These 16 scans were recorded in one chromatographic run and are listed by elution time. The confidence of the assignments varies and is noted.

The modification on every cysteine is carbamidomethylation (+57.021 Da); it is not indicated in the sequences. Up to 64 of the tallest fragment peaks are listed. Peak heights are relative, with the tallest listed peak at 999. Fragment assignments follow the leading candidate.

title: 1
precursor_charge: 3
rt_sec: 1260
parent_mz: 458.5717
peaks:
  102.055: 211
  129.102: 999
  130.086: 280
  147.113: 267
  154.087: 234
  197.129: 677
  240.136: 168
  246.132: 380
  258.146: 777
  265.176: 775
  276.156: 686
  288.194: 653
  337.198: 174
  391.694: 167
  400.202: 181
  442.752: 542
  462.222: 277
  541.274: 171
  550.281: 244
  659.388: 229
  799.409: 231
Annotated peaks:
147.113 → y1
276.156 → y2
462.222 → y4
799.409 → b6
400.202 → b6(2+)
129.102 → y1-H2O
130.086 → y1-NH3
258.146 → y2-H2O
391.694 → b6-NH3(2+)
541.274 → b9-NH3(2+)
102.055 → imm. E
What it could be:
1. KRQEEQIADEK (0.90)
Modified residues: none; Theoretical neutral mass: 1372.6947 Da; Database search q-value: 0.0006; Species: Amycolatopsis mediterranei; Order not shown by the fragments: K1-Q6, A8-D9

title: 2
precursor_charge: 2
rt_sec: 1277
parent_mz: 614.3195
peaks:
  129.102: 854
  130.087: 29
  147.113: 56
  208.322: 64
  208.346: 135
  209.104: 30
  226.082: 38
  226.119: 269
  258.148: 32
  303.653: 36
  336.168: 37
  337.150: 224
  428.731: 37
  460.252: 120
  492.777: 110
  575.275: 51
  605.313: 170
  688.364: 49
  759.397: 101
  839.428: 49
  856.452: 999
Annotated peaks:
147.113 → y1
460.252 → y4
575.275 → y5
688.364 → y6
759.397 → y7
856.452 → y8
428.731 → y8(2+)
492.777 → y9(2+)
129.102 → y1-H2O
130.087 → y1-NH3
258.148 → y2-NH3
336.168 → y6-NH3(2+)
839.428 → y8-NH3
226.082 → b2-H2O
605.313 → p-H2O(2+)
What it could be:
1. ENKPALDNAQK (0.99)
Modified residues: none; Theoretical neutral mass: 1226.6255 Da; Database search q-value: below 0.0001; Species: Amycolatopsis mediterranei; Order not shown by the fragments: E1-N2, N8-Q10

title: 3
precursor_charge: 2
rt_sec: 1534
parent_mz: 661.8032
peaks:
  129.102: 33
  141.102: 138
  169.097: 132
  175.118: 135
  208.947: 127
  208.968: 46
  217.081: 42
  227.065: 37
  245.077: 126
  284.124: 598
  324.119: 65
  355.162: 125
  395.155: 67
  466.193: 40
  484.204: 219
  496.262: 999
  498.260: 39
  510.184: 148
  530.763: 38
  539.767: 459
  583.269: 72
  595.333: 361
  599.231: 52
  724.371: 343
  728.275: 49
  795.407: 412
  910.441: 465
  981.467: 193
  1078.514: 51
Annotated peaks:
175.118 → y1
496.262 → y4
595.333 → y5
724.371 → y6
795.407 → y7
910.441 → y8
981.467 → y9
1078.514 → y10
539.767 → y10(2+)
245.077 → b2
599.231 → b6
728.275 → b7
530.763 → y10-H2O(2+)
227.065 → b2-H2O
324.119 → b3-H2O
395.155 → b4-H2O
510.184 → b5-H2O
217.081 → a2
141.102 → internal-PA-CO
169.097 → internal-PA
284.124 → internal-DPA
355.162 → internal-PADA
484.204 → internal-PADAE
583.269 → internal-PADAEV
What it could be:
1. EDPADAEVPSHR (0.99)
Modified residues: none; Theoretical neutral mass: 1321.5899 Da; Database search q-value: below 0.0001; Species: Amycolatopsis mediterranei; Order not shown by the fragments: E1-D2, P9-H11

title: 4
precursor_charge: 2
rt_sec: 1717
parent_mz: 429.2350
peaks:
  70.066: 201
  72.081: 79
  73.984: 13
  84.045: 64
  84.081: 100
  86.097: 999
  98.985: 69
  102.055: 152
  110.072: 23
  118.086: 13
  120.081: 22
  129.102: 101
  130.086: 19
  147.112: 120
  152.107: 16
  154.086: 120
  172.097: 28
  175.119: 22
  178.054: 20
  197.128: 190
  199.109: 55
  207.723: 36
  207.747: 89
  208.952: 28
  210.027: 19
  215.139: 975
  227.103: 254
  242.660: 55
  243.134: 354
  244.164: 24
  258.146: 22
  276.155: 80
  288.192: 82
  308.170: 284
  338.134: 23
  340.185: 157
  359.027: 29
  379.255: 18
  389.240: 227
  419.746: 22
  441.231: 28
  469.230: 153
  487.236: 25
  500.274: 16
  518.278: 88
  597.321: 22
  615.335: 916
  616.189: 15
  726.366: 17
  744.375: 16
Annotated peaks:
147.112 → y1
276.155 → y2
389.240 → y3
518.278 → y4
615.335 → y5
308.170 → y5(2+)
744.375 → y6
243.134 → b2
340.185 → b3
469.230 → b4
129.102 → y1-H2O
130.086 → y1-NH3
258.146 → y2-H2O
500.274 → y4-H2O
597.321 → y5-H2O
726.366 → y6-H2O
215.139 → a2
441.231 → a4
199.109 → internal-EP-CO
227.103 → internal-EP
70.066 → imm. P
84.045 → imm. E-H2O
84.081 → imm. K-NH3
86.097 → imm. L/I
102.055 → imm. E
What it could be:
1. LEPELEK (0.99)
Modified residues: none; Theoretical neutral mass: 856.4542 Da; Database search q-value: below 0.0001; Species: Amycolatopsis mediterranei; Order not shown by the fragments: none

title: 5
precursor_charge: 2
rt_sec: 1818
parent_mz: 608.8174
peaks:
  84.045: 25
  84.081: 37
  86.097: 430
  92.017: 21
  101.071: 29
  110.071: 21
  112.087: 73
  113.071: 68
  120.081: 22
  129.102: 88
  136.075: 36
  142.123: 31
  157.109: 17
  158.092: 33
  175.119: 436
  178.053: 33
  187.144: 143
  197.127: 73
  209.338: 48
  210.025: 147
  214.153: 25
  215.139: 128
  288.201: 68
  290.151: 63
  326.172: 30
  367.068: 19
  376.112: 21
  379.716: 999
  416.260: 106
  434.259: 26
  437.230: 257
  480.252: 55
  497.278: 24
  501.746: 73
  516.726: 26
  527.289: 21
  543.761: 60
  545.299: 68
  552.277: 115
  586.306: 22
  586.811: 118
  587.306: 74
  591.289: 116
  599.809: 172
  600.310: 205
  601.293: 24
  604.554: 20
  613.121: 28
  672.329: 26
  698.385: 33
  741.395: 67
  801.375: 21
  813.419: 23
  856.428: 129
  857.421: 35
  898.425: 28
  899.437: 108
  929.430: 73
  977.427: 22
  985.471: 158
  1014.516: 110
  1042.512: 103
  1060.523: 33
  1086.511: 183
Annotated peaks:
175.119 → y1
288.201 → y2
416.260 → y3
545.299 → y4
379.716 → y6(2+)
437.230 → y7(2+)
501.746 → y8(2+)
552.277 → y9(2+)
215.139 → b2
672.329 → b6
801.375 → b7
929.430 → b8
1042.512 → b9
157.109 → y1-H2O
158.092 → y1-NH3
527.289 → y4-H2O
741.395 → y6-NH3
856.428 → y7-NH3
985.471 → y8-NH3
1086.511 → y9-NH3
543.761 → y9-NH3(2+)
197.127 → b2-H2O
326.172 → b3-H2O
187.144 → a2
1014.516 → a9
599.809 → p-H2O(2+)
84.045 → imm. E-H2O
86.097 → imm. L/I
101.071 → imm. Q
112.087 → imm. R-NH3
600.310 → p-H2O(2+) 13C
What it could be:
1. ITEDGREQLR (0.99)
Modified residues: none; Theoretical neutral mass: 1215.6208 Da; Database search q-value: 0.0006; Species: Amycolatopsis mediterranei; Order not shown by the fragments: G5-R6

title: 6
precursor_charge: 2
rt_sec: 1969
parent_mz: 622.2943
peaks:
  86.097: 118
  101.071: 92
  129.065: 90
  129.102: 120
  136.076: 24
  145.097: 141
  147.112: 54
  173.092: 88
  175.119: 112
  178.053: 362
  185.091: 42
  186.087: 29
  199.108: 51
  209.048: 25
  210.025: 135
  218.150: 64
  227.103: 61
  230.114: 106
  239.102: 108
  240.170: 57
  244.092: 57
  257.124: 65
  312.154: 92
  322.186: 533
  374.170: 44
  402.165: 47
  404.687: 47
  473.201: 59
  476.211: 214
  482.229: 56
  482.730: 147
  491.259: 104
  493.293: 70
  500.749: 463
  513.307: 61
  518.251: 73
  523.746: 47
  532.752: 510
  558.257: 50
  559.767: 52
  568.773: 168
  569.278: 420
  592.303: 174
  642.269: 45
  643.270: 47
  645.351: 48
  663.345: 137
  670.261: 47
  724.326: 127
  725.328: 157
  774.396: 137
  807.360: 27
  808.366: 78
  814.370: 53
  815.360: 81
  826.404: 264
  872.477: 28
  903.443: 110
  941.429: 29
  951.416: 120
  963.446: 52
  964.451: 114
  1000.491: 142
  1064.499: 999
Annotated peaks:
147.112 → y1
218.150 → y2
645.351 → y6
774.396 → y7
903.443 → y8
1000.491 → y9
500.749 → y9(2+)
558.257 → y10(2+)
129.065 → b2
244.092 → b3
129.102 → y1-H2O
513.307 → y5-NH3
101.071 → a2
86.097 → imm. L/I
What it could be:
1. GADPEEDAQLAK (0.99)
Modified residues: none; Theoretical neutral mass: 1242.5728 Da; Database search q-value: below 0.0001; Species: Amycolatopsis mediterranei; Order not shown by the fragments: G1-A2, D7-L10

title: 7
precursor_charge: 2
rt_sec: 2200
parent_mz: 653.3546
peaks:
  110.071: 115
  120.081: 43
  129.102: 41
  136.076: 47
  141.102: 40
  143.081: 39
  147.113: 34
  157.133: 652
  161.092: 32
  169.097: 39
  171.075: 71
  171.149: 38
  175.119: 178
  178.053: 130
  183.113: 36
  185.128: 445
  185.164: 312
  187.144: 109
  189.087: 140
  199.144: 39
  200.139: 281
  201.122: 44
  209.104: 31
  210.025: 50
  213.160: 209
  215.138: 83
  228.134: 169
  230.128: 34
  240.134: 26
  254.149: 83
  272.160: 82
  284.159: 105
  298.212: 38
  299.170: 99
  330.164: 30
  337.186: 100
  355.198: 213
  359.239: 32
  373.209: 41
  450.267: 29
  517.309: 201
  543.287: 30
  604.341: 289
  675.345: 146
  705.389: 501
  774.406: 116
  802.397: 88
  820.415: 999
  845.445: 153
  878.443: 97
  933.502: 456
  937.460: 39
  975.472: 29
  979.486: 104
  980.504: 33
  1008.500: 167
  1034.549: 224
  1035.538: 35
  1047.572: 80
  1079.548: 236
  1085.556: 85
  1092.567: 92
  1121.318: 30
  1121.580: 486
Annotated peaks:
175.119 → y1
359.239 → y3
517.309 → y5
604.341 → y6
705.389 → y7
820.415 → y8
933.502 → y9
1034.549 → y10
1121.580 → y11
185.128 → b2
272.160 → b3
373.209 → b4
802.397 → y8-H2O
254.149 → b3-H2O
355.198 → b4-H2O
157.133 → a2
161.092 → internal-ST-CO
171.075 → internal-ST-H2O
183.113 → internal-LS-H2O
187.144 → internal-TL-CO
189.087 → internal-ST
201.122 → internal-LS
215.138 → internal-TL
330.164 → internal-TLD
What it could be:
1. ALSTLDTSGTALR (0.99)
Modified residues: none; Theoretical neutral mass: 1304.6936 Da; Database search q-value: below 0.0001; Species: Amycolatopsis mediterranei; Order not shown by the fragments: A1-L2, G9-T10, A11-L12

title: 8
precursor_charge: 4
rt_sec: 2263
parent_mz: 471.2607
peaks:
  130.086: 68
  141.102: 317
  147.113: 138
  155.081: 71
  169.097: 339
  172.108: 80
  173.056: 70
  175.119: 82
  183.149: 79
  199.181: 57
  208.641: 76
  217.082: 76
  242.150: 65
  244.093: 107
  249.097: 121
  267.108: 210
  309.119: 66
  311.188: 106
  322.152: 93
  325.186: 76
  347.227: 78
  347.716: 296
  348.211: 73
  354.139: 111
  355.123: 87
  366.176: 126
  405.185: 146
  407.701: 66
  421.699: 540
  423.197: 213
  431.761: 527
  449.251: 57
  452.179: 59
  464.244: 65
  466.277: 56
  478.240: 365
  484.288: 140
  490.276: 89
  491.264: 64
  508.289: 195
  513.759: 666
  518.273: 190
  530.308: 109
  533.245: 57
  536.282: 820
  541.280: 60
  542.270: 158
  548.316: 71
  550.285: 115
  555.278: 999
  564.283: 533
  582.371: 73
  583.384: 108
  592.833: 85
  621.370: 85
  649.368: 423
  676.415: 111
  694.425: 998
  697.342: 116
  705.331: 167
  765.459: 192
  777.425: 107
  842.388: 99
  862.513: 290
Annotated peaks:
147.113 → y1
347.227 → y3
484.288 → y4
694.425 → y6
347.716 → y6(2+)
765.459 → y7
862.513 → y8
431.761 → y8(2+)
267.108 → b2
366.176 → b3
423.197 → b4
536.282 → b5
649.368 → b6
325.186 → b6(2+)
777.425 → b7
130.086 → y1-NH3
466.277 → y4-H2O
676.415 → y6-H2O
249.097 → b2-H2O
405.185 → b4-H2O
518.273 → b5-H2O
550.285 → b11-H2O(2+)
508.289 → a5
621.370 → a6
141.102 → internal-PA-CO
169.097 → internal-PA
173.056 → internal-GD
242.150 → internal-LQ
244.093 → internal-AGD
449.251 → internal-PLHT
548.316 → internal-PLHTV
What it could be:
1. EHVGLLQAGDPAPLHTVK (0.99)
Modified residues: none; Theoretical neutral mass: 1881.0108 Da; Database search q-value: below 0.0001; Species: Amycolatopsis mediterranei; Order not shown by the fragments: E1-H2, A8-D10, P13-L14, T16-V17

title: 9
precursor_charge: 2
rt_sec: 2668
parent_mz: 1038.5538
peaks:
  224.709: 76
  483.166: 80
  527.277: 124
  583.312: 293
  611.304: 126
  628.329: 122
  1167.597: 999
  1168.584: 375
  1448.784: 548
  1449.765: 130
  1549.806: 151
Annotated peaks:
583.312 → y7
1167.597 → y13
1448.784 → y16
1549.806 → y17
527.277 → b5
628.329 → b6
611.304 → b6-NH3
What it could be:
1. ALENVTPAIPLDSATPAGGGPK (0.60)

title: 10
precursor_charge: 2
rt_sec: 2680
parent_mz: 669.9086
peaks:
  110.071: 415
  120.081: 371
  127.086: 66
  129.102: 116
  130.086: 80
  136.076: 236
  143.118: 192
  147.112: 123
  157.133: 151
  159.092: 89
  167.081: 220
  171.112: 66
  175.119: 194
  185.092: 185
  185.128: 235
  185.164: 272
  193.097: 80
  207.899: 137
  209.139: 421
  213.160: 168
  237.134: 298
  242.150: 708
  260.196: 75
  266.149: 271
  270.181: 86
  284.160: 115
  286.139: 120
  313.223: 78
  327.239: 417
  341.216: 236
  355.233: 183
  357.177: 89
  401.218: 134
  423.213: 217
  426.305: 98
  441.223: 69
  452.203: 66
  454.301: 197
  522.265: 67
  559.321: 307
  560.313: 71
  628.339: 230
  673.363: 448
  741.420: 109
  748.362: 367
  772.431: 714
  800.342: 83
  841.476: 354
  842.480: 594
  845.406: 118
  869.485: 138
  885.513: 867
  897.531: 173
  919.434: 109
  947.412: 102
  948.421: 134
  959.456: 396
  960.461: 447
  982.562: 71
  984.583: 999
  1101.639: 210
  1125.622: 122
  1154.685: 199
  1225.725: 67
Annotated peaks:
175.119 → y1
559.321 → y5
673.363 → y6
772.431 → y7
885.513 → y8
984.583 → y9
1154.685 → y11
1225.725 → y12
185.128 → b2
242.150 → b3
355.233 → b4
454.301 → b5
157.133 → a2
327.239 → a4
426.305 → a5
266.149 → internal-PSV-H2O
270.181 → internal-GIV
284.160 → internal-PSV
341.216 → internal-AGIV
What it could be:
1. IAGIVLVNPSVTR (0.99)
Modified residues: none; Theoretical neutral mass: 1337.8031 Da; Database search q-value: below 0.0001; Species: Amycolatopsis mediterranei; Order not shown by the fragments: P9-T12
Likely interfering peptide: DGIALQIGAVPER [z=2] - b3 286.139, b4 357.177, y6 628.339, y7 741.420, y8 869.485, y9 982.562

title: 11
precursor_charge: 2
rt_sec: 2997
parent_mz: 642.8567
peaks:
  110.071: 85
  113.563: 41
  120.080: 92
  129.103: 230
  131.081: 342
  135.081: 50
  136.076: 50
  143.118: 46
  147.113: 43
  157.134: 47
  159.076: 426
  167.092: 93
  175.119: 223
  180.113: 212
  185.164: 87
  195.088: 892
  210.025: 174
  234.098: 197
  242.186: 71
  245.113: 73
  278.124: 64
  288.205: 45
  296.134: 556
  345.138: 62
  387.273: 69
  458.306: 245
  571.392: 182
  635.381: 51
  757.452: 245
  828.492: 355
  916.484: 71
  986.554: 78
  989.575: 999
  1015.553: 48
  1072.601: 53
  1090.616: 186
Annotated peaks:
175.119 → y1
635.381 → y5
989.575 → y9
1090.616 → y10
195.088 → b2
296.134 → b3
1072.601 → y10-H2O
278.124 → b3-H2O
167.092 → a2
110.071 → imm. H
136.076 → imm. Y
What it could be:
1. GHTPGSIALLYR (0.90)
Modified residues: none; Theoretical neutral mass: 1283.6986 Da; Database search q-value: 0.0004; Species: Amycolatopsis mediterranei; Order not shown by the fragments: G1-H2, P4-I7, A8-Y11

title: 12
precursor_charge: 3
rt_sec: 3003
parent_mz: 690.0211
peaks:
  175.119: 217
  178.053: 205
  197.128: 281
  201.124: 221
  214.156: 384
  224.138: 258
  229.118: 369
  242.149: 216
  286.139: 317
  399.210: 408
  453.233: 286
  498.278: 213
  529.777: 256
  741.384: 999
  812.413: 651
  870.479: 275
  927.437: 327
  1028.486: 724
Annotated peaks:
175.119 → y1
399.210 → y3
498.278 → y4
741.384 → y6
812.413 → y7
927.437 → y8
1028.486 → y9
242.149 → b2
224.138 → b2-H2O
453.233 → b4-NH3
214.156 → a2
201.124 → internal-ID-CO
229.118 → internal-ID
286.139 → internal-DLG
What it could be:
1. QLIDLGIDTATDAGWVHSR (0.90)
Modified residues: none; Theoretical neutral mass: 2067.0385 Da; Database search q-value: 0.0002; Species: Amycolatopsis mediterranei; Order not shown by the fragments: Q1-L2, I3-A10, G14-W15, H17-S18

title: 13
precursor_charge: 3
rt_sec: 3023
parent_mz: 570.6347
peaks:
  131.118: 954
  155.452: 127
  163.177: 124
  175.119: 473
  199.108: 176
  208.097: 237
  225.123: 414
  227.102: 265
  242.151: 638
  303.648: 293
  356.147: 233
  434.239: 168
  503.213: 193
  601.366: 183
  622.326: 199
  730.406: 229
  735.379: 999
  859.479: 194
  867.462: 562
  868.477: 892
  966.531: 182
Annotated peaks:
175.119 → y1
601.366 → y5
730.406 → y6
867.462 → y7
434.239 → y7(2+)
966.531 → y8
242.151 → b2
225.123 → b2-NH3
356.147 → internal-PEE
503.213 → internal-PEEF
What it could be:
1. LQPEEFVHEVLVDR (0.90)
Modified residues: none; Theoretical neutral mass: 1708.8784 Da; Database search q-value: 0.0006; Species: Amycolatopsis mediterranei; Order not shown by the fragments: L1-Q2, P3-F6, V10-D13

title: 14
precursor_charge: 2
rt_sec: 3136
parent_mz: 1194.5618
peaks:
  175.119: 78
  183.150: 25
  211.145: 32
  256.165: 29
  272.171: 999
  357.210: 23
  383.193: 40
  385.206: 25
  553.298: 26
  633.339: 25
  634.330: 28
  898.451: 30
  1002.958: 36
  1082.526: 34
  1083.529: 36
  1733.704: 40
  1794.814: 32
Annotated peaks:
175.119 → y1
272.171 → y2
633.339 → y5
1082.526 → y9
256.165 → b3
385.206 → b4
357.210 → a4
183.150 → internal-PL-CO
211.145 → internal-PL
383.193 → internal-GVEP
1083.529 → y9 13C
What it could be:
1. VGVEPLGDNDFYGQTYFVDPR (0.90)
Modified residues: none; Theoretical neutral mass: 2387.1070 Da; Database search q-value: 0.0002; Species: Amycolatopsis mediterranei; Order not shown by the fragments: V1-V3, P5-Y12, G13-Y16, F17-D19

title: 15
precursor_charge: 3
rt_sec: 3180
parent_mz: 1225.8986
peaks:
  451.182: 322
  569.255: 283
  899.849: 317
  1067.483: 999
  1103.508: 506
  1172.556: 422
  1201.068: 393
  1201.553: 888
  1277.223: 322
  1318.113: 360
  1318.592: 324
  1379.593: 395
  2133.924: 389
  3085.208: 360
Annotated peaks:
569.255 → y5
1103.508 → y10
1067.483 → y19(2+)
1172.556 → y21(2+)
1201.068 → y22(2+)
1318.113 → y24(2+)
451.182 → b4
What it could be:
1. ATDYQEFSVSFGPLPTNVDEVEFPAHQTYSDGK (0.60)

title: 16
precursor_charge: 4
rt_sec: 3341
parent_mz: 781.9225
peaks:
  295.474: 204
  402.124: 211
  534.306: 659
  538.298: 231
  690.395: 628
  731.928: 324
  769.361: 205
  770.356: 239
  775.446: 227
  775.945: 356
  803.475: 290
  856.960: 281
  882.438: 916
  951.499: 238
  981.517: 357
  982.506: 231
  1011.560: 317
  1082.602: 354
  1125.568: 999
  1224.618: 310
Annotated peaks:
534.306 → y4
690.395 → y6
803.475 → y7
1011.560 → y9
1082.602 → y10
731.928 → y14(2+)
775.446 → y15(2+)
769.361 → b6
882.438 → b7
981.517 → b8
1125.568 → b10
1224.618 → b11
775.945 → y15(2+) 13C
What it could be:
1. DWRPDVIVSGVTSYSGPLLAAHLGVPYVR (0.90)
Modified residues: none; Theoretical neutral mass: 3123.6506 Da; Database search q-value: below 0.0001; Species: Amycolatopsis mediterranei; Order not shown by the fragments: D1-V6, S9-G10, T12-Y14, G16-L19, A21-H22, G24-V25, P26-R29

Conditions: Sample source (organism): Amycolatopsis mediterranei S699. Proteome profiling compares wild type Amycolatopsis mediterranei S699 with the mutant DCO#34, which produces 24-desmethylrifamycin B, at 42 h and 96 h of growth to study how rifamycin and its analog are made. A strain that does not produce the analog serves as negative control. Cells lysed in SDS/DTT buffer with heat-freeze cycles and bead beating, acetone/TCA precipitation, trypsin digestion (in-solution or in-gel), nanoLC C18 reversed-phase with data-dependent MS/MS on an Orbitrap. Conditions of this sample: material: cells. The protease used was trypsin. What were the spectra measured on? Q Exactive.